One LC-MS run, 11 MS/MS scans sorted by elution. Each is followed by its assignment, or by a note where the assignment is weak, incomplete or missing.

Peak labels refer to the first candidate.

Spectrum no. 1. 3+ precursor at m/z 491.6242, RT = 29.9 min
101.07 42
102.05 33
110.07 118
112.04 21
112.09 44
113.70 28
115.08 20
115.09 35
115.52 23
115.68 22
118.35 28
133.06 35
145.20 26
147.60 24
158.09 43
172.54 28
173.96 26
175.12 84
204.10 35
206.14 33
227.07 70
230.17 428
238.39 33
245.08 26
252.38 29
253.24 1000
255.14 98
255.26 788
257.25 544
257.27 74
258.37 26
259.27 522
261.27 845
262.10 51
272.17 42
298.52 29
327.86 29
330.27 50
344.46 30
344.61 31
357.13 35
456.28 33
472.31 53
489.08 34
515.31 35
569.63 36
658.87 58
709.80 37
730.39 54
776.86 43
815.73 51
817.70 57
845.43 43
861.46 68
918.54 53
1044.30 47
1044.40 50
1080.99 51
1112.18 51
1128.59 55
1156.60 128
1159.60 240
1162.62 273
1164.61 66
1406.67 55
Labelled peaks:
| m/z | ion |
|---|---|
| 175.12 | y1 +R |
| 272.17 | y2 +P |
| 245.08 | b2 +[Acetyl]-SD |
| 730.39 | b4 +QK[TMT6plex] |
| 158.09 | y1-NH3 |
| 255.14 | y2-NH3 |
| 227.07 | b2-H2O |
| 102.05 | a1 |
| 101.07 | imm(Q) |
| 112.09 | imm(R-NH3) |
| 230.17 | cleaved tag |
Assignment: [Acetyl]-SDQK[TMT6plex]NK[TMT6plex]PR
Posterior probability: 60%
Alternatives: none close

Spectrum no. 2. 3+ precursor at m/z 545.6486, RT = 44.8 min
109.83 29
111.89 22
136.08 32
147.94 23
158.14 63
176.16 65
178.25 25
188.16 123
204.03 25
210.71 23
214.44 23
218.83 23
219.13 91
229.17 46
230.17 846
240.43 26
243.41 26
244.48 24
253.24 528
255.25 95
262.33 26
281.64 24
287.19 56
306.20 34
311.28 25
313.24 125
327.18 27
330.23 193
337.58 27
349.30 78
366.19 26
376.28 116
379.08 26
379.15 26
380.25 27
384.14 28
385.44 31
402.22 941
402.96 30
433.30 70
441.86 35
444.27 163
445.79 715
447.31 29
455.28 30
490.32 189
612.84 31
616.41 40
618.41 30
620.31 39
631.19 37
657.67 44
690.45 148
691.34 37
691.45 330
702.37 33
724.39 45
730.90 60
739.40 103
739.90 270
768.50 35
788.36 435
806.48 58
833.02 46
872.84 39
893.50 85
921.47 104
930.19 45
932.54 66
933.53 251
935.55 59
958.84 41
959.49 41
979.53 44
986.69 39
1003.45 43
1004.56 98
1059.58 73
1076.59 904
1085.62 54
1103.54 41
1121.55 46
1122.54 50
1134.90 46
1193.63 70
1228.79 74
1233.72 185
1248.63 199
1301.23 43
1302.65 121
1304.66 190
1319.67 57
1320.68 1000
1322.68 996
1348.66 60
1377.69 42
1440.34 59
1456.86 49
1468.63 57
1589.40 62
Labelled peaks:
| m/z | ion |
|---|---|
| 376.28 | y1 +K[TMT6plex] |
| 433.30 | y2 +G |
| 490.32 | y3 +G |
| 1233.72 | y8 |
| 287.19 | b1 +[TMT6plex]-G |
| 402.22 | b2 +D |
| 788.36 | b6 |
| 230.17 | cleaved tag |
Assignment: [TMT6plex]-GDPSSDK[TMT6plex]GGK[TMT6plex]
Posterior probability: 75%
Alternatives: none close

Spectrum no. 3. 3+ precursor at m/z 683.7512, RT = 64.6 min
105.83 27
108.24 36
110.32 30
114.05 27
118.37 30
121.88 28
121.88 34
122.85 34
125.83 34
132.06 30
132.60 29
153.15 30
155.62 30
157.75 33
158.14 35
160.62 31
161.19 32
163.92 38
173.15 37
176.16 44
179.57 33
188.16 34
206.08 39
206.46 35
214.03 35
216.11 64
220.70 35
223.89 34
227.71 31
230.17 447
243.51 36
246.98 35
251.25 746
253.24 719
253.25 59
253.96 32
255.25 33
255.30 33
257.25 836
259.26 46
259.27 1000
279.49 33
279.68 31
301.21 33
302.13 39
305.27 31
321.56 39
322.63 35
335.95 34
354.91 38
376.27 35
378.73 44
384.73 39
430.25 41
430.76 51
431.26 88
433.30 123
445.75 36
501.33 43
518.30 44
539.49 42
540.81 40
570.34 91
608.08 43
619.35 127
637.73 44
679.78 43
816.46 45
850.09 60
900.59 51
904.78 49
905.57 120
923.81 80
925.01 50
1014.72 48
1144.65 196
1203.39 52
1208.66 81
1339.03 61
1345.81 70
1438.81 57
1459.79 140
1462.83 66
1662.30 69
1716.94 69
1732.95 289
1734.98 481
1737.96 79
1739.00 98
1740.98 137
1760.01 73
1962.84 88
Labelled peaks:
| m/z | ion |
|---|---|
| 376.27 | y1 +K[TMT6plex] |
| 433.30 | y2 +G |
| 905.57 | y4 +K[TMT6plex]D |
| 301.21 | b1 +[TMT6plex]-A |
| 430.25 | b2 +E |
| 900.59 | b4 +IK[TMT6plex] |
| 1144.65 | b6 +ED |
| 230.17 | cleaved tag |
Assignment: [TMT6plex]-AEIK[TMT6plex]EDK[TMT6plex]DGK[TMT6plex]
Posterior probability: 90%
Alternatives: none close
Chemical formula: C79[13C]16H161N17[15N]4O27 | Calculated mass: 2048.2289 Da | Precursor error: +1.4 ppm | Bond coverage: 6 of 9 | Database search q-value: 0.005 | Protein: RRM domain-containing protein (MGAL_10B088761, A0A8B6H7K9)

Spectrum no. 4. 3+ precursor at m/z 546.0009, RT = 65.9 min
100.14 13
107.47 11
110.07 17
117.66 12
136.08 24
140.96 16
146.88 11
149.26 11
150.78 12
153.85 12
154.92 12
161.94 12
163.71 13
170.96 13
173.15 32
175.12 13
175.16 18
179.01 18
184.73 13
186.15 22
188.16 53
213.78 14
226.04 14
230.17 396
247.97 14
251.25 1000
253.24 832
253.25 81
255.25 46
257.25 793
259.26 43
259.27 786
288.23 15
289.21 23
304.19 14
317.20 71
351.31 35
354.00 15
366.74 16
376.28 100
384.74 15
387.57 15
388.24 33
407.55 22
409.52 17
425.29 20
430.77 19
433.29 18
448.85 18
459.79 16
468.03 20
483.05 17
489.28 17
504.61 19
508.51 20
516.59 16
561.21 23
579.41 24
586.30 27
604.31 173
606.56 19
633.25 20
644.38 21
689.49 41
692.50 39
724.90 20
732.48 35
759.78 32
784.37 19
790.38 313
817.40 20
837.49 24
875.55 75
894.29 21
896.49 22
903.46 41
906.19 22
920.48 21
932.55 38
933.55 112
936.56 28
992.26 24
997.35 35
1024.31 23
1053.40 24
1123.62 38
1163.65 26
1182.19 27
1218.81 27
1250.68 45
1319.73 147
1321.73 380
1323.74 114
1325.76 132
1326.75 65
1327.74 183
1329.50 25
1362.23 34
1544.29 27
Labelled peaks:
| m/z | ion |
|---|---|
| 376.28 | y1 +K[TMT6plex] |
| 317.20 | b1 +[TMT6plex]-S |
| 388.24 | b2 +A |
| 489.28 | b3 +T |
| 604.31 | b4 +D |
| 790.38 | b6 +AD |
| 903.46 | b7 +I |
| 586.30 | b4-H2O |
| 289.21 | a1 |
| 230.17 | cleaved tag |
Assignment: [TMT6plex]-SATDADIK[TMT6plex]K[TMT6plex]
Posterior probability: 90%
Alternatives: none close
Chemical formula: C63[13C]12H129N14[15N]3O22 | Calculated mass: 1634.9812 Da | Precursor error: -0.2 ppm | Bond coverage: 7 of 8 | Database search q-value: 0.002 | Protein: DnaJ homolog subfamily B member 13 (MGAL_10B056970, A0A8B6DBX9)

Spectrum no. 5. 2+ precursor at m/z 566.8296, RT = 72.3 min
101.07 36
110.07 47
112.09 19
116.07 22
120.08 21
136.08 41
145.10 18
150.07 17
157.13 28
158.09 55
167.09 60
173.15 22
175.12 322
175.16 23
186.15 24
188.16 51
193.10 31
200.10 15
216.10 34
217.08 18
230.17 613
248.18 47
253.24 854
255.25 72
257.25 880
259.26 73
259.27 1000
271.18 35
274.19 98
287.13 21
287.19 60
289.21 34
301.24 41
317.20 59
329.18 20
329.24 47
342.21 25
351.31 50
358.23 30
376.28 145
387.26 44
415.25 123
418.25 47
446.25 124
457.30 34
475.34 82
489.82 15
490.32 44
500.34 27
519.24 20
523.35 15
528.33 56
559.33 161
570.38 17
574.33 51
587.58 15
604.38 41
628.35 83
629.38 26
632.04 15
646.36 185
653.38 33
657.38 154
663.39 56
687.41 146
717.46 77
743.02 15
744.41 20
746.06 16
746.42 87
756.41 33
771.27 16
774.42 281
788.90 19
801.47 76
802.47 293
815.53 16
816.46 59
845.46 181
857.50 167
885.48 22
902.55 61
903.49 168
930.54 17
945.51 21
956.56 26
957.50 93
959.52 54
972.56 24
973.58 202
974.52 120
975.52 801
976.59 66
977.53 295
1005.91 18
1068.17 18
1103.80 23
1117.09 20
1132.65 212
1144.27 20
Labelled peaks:
| m/z | ion |
|---|---|
| 175.12 | y1 +R |
| 574.33 | y5 |
| 687.41 | y6 +L |
| 816.46 | y7 +E |
| 317.20 | b1 +[TMT6plex]-S |
| 446.25 | b2 +E |
| 559.33 | b3 +L |
| 646.36 | b4 +S |
| 774.42 | b5 +Q |
| 845.46 | b6 +A |
| 158.09 | y1-NH3 |
| 271.18 | y2-NH3 |
| 342.21 | y3-NH3 |
| 628.35 | b4-H2O |
| 756.41 | b5-H2O |
| 289.21 | a1 |
| 418.25 | a2 |
| 746.42 | a5 |
| 1132.65 | prec |
| 101.07 | imm(Q) |
| 112.09 | imm(R-NH3) |
| 230.17 | cleaved tag |
Assignment: [TMT6plex]-SELSQAIR
Posterior probability: 95%
Alternatives: none close
Chemical formula: C45[13C]4H86N13[15N]O16 | Calculated mass: 1131.6451 Da | Precursor error: -0.4 ppm | Bond coverage: 7 of 7 | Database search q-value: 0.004

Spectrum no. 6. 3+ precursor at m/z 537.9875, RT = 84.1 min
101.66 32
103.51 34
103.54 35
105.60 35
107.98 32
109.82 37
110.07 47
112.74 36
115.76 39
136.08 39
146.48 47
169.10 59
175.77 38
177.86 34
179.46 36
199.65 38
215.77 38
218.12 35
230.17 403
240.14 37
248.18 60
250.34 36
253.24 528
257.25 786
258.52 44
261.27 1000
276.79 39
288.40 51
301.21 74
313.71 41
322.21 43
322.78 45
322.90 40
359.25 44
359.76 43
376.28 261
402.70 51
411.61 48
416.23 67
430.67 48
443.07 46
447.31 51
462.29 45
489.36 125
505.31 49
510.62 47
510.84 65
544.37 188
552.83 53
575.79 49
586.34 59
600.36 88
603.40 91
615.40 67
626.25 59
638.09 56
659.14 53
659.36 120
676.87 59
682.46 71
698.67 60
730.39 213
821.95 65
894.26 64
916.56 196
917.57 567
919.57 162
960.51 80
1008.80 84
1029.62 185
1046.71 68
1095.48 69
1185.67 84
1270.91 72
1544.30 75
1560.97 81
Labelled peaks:
| m/z | ion |
|---|---|
| 376.28 | y1 +K[TMT6plex] |
| 447.31 | y2 +A |
| 544.37 | y3 +P |
| 615.40 | y4 +A |
| 301.21 | b1 +[TMT6plex]-A |
| 416.23 | b2 +D |
| 659.36 | b5 +ATA |
| 730.39 | b6 +A |
| 359.25 | y1-NH3 |
| 230.17 | cleaved tag |
Assignment: [TMT6plex]-ADATAAPAVAPAK[TMT6plex]
Posterior probability: 90%
Alternatives: none close
Chemical formula: C66[13C]8H124N16[15N]2O21 | Calculated mass: 1610.9398 Da | Precursor error: +0.6 ppm | Bond coverage: 8 of 12 | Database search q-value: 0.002

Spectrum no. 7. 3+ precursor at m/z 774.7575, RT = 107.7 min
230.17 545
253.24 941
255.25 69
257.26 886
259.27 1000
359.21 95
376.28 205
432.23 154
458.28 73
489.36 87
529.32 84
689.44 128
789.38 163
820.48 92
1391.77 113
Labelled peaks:
| m/z | ion |
|---|---|
| 376.28 | y1 +K[TMT6plex] |
| 489.36 | y2 +L |
| 689.44 | y4 +AE |
| 820.48 | y5 +M |
| 432.23 | b2 +[TMT6plex]-SD |
| 789.38 | b5 +LED |
| 230.17 | cleaved tag |
Assignment: [TMT6plex]-SDLEDK[TMT6plex]NNQMAELK[TMT6plex]
Posterior probability: 90%
Alternatives: none close
Chemical formula: C90[13C]12H171N22[15N]3O33S | Calculated mass: 2321.2505 Da | Precursor error: +0.1 ppm | Bond coverage: 6 of 13 | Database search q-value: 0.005

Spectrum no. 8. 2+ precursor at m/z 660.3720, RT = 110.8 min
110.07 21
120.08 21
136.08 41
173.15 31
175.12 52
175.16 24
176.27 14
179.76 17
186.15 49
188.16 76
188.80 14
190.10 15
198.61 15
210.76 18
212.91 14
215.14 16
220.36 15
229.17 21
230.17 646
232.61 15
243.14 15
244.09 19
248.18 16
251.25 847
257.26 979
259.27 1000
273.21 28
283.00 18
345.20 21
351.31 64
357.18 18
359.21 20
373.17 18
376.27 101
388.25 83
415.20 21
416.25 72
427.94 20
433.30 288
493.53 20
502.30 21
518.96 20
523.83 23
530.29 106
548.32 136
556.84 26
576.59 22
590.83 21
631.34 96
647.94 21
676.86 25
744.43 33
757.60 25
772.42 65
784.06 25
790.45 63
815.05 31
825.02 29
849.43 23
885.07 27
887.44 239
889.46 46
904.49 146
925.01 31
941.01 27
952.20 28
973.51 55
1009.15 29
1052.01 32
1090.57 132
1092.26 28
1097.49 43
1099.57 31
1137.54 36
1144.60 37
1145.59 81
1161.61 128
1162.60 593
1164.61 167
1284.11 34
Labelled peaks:
| m/z | ion |
|---|---|
| 376.27 | y1 +K[TMT6plex] |
| 433.30 | y2 +G |
| 548.32 | y3 +D |
| 790.45 | y5 +EI |
| 904.49 | y6 +N |
| 416.25 | b1 +[TMT6plex]-W |
| 530.29 | b2 +N |
| 772.42 | b4 +EI |
| 887.44 | b5 +D |
| 388.25 | a1 |
| 502.30 | a2 |
| 631.34 | a3 |
| 744.43 | a4 |
| 230.17 | cleaved tag |
Assignment: [TMT6plex]-WNEIDGK[TMT6plex]
Posterior probability: 55%
Alternatives: none close

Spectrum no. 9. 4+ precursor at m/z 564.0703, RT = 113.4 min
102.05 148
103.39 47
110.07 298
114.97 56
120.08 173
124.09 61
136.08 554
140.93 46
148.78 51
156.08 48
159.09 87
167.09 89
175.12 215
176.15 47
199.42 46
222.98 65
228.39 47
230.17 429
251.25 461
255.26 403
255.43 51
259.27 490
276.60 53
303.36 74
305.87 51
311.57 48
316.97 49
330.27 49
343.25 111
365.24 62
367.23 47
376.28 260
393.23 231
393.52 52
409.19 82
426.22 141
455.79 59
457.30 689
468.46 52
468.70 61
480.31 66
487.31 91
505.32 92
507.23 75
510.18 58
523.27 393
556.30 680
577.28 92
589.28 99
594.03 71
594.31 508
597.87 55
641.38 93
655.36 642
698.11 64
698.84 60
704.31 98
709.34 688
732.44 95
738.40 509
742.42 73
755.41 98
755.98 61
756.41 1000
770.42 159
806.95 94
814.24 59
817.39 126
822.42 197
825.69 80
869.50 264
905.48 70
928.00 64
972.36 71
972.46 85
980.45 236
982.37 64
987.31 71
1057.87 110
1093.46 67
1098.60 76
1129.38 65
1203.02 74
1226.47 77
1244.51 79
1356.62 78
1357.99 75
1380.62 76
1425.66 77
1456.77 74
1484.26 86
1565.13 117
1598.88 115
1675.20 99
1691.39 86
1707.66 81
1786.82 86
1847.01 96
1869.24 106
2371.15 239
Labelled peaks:
| m/z | ion |
|---|---|
| 376.28 | y1 +K[TMT6plex] |
| 505.32 | y2 +E |
| 742.42 | y8²⁺ |
| 806.95 | y9²⁺ +E |
| 343.25 | b1 +[TMT6plex]-I |
| 457.30 | b2 +N |
| 641.38 | b4 +PS |
| 770.42 | b5 +E |
| 487.31 | y2-H2O |
| 102.05 | imm(E) |
| 136.08 | imm(Y) |
| 230.17 | cleaved tag |
Assignment: [TMT6plex]-INPSEYSEK[TMT6plex]ELEK[TMT6plex]
Posterior probability: 90%
Alternatives: none close
Chemical formula: C92[13C]12H168N19[15N]3O32 | Calculated mass: 2252.2509 Da | Precursor error: +0.5 ppm | Bond coverage: 6 of 12 | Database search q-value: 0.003 | Protein: glutamate dehydrogenase [NAD(P)(+)] (MGAL_10B037537, A0A8B6DR79)

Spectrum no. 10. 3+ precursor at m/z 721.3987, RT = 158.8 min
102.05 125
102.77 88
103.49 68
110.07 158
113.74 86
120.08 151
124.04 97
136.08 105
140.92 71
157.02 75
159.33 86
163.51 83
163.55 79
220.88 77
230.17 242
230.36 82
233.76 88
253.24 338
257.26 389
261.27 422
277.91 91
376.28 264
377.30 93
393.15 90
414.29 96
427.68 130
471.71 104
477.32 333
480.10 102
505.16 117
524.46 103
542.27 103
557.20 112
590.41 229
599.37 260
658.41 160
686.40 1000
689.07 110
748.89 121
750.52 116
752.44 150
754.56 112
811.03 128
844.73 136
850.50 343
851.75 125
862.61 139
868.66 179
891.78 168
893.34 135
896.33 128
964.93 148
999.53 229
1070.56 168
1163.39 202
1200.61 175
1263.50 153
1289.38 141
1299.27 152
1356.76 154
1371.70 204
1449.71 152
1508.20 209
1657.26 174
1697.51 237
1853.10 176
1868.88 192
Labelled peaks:
| m/z | ion |
|---|---|
| 376.28 | y1 +K[TMT6plex] |
| 477.32 | y2 +T |
| 590.41 | y3 +L |
| 850.50 | y5 +EM |
| 414.29 | b2 +[TMT6plex]-AL |
| 599.37 | b4 +GQ |
| 686.40 | b5 +S |
| 999.53 | b8 +PSE |
| 1070.56 | b9 +A |
| 658.41 | a5 |
| 102.05 | imm(E) |
| 230.17 | cleaved tag |
Assignment: [TMT6plex]-ALGQSPSEAEIEMLTK[TMT6plex]
Posterior probability: 95%
Alternatives: none close
Chemical formula: C88[13C]8H162N20[15N]2O31S | Calculated mass: 2161.1706 Da | Precursor error: +1.7 ppm | Bond coverage: 9 of 15 | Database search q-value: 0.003 | Protein: Sulfhydryl light chain (MGAL_10B039444, A0A8B6C1S6)

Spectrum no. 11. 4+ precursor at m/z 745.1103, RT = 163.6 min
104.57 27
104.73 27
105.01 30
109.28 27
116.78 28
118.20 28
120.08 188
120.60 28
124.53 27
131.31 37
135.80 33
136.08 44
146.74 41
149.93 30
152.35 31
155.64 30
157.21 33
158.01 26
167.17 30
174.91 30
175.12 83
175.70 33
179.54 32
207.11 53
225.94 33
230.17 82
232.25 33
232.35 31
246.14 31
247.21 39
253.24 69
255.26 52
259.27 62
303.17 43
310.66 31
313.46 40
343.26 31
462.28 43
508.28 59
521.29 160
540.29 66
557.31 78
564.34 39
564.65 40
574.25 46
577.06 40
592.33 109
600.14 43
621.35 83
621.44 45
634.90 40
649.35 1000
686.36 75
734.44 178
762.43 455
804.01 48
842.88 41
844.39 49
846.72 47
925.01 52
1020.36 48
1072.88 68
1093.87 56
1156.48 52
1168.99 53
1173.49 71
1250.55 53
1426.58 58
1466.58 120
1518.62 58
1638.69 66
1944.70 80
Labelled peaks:
| m/z | ion |
|---|---|
| 175.12 | y1 +R |
| 557.31 | y4 +PER |
| 686.36 | y5 +E |
| 521.29 | b3 +[TMT6plex]-AYG |
| 592.33 | b4 +A |
| 649.35 | b5 +G |
| 762.43 | b6 +I |
| 540.29 | y4-NH3 |
| 1173.49 | y9-NH3 |
| 564.34 | a4 |
| 621.35 | a5 |
| 734.44 | a6 |
| 120.08 | imm(F) |
| 136.08 | imm(Y) |
| 230.17 | cleaved tag |
Assignment: [TMT6plex]-AYGAGILSSFGEIEYC[Carbamidomethyl]QTDEPERR
Posterior probability: 90%
Alternatives: none close
Chemical formula: C126[13C]4H198N33[15N]O44S | Calculated mass: 2976.4126 Da | Precursor error: -0.2 ppm | Bond coverage: 7 of 23 | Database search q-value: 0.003 | Protein: phenylalanine 4-monooxygenase (MGAL_10B034355, A0A8B6G0G5)

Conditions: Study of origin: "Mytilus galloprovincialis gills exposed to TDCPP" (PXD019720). The biological source of the sample is Mytilus galloprovincialis. Conditions of this sample: run type: fraction series; material: gills; mixed conditions: control, solvent control (acetone) and TDCPP 10 µg/L at 7 and 28 days; extract: high pH reversed-phase peptide fraction; fraction: fraction 4. Protein cleavage by trypsin. The mass spectrometer used for acquisition was LTQ Orbitrap Elite.